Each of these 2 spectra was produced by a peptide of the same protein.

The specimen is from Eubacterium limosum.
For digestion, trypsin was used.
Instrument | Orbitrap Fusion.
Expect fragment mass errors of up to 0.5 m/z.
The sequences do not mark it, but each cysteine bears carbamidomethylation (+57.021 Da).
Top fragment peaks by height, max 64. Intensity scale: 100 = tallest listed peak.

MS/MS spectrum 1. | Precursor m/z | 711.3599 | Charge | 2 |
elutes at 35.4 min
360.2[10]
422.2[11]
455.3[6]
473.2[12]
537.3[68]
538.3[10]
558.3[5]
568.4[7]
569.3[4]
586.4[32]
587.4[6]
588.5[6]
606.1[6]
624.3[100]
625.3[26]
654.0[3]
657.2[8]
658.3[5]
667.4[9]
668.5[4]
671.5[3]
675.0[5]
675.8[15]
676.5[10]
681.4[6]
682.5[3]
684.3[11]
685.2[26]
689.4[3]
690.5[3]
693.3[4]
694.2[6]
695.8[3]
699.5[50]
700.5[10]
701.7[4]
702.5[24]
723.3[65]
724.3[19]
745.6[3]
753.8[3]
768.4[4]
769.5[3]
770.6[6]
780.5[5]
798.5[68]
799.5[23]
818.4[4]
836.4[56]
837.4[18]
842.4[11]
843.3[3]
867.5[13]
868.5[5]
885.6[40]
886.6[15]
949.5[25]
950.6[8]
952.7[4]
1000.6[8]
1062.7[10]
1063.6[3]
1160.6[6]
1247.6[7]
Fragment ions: 422.2 = y3+ | 537.3 = y4+ | 624.3 = y5+ | 723.3 = y6+ | 836.4 = y7+ | 949.5 = y8+ | 1062.7 = y9+ | 588.5 = y10++ | 360.2 = b3+ | 473.2 = b4+ | 586.4 = b5+ | 699.5 = b6+ | 798.5 = b7+ | 885.6 = b8+ | 1000.6 = b9+ | 1160.6 = b10+ | 1247.6 = b11+ | 818.4 = y7-H2O+ | 455.3 = b4-H2O+ | 568.4 = b5-H2O+ | 681.4 = b6-H2O+ | 780.5 = b7-H2O+ | 867.5 = b8-H2O+ | 558.3 = a5+ | 671.5 = a6+ | 770.6 = a7+ | 702.5 = precursor-H2O++ | 538.3 = y4+ 13C | 587.4 = b5+ 13C | 625.3 = y5+ 13C | 682.5 = b6-H2O+ 13C | 700.5 = b6+ 13C | 724.3 = y6+ 13C | 799.5 = b7+ 13C | 837.4 = y7+ 13C | 868.5 = b8-H2O+ 13C | 886.6 = b8+ 13C | 950.6 = y8+ 13C | 1063.6 = y9+ 13C
Leading candidate: MDILLLVSDCSR
Assignment confidence: secure

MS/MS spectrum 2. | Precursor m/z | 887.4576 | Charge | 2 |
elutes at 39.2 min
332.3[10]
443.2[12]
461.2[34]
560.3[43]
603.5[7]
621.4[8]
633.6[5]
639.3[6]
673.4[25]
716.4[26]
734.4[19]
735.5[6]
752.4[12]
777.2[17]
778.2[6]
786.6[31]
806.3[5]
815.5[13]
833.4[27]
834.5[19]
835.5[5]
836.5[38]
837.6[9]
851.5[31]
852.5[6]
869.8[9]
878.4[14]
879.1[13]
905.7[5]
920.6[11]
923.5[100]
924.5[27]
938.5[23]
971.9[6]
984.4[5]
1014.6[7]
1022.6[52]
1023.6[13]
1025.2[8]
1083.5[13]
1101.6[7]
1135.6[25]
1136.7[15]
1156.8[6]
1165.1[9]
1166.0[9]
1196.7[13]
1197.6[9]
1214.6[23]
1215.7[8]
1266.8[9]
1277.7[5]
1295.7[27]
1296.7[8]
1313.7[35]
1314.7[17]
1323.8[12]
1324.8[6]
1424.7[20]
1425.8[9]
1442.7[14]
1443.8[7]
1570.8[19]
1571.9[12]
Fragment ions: 461.2 = y4+ | 560.3 = y5+ | 673.4 = y6+ | 836.5 = y7+ | 923.5 = y8+ | 1022.6 = y9+ | 1135.6 = y10+ | 1266.8 = y11+ | 1323.8 = y12+ | 786.6 = y14++ | 639.3 = b6+ | 752.4 = b7+ | 851.5 = b8+ | 938.5 = b9+ | 1101.6 = b10+ | 1214.6 = b11+ | 1313.7 = b12+ | 1442.7 = b13+ | 1570.8 = b14+ | 443.2 = y4-H2O+ | 621.4 = b6-H2O+ | 734.4 = b7-H2O+ | 833.4 = b8-H2O+ | 1083.5 = b10-H2O+ | 1196.7 = b11-H2O+ | 1295.7 = b12-H2O+ | 332.3 = y3+ or b3-H2O+ | 1424.7 = y13+ or b13-H2O+ | 878.4 = precursor-H2O++ | 735.5 = b7-H2O+ 13C | 837.6 = y7+ 13C | 852.5 = b8+ 13C | 924.5 = y8+ 13C | 1023.6 = y9+ 13C | 1136.7 = y10+ 13C | 1197.6 = b11-H2O+ 13C | 1215.7 = b11+ 13C | 1296.7 = b12-H2O+ 13C | 1314.7 = b12+ 13C | 1324.8 = y12+ 13C | 1443.8 = b13+ 13C
Leading candidate: TTFTGMLVSYLVEQGK
Assignment confidence: secure

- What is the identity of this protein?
  AAA family ATPase (B2M23_08370, A0AAC9QU19).

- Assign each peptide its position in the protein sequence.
  TTFTGMLVSYLVEQGK (16-31), MDILLLVSDCSR (152-163).

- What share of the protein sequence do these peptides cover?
  Sequence coverage is 11% (28 of 256 residues).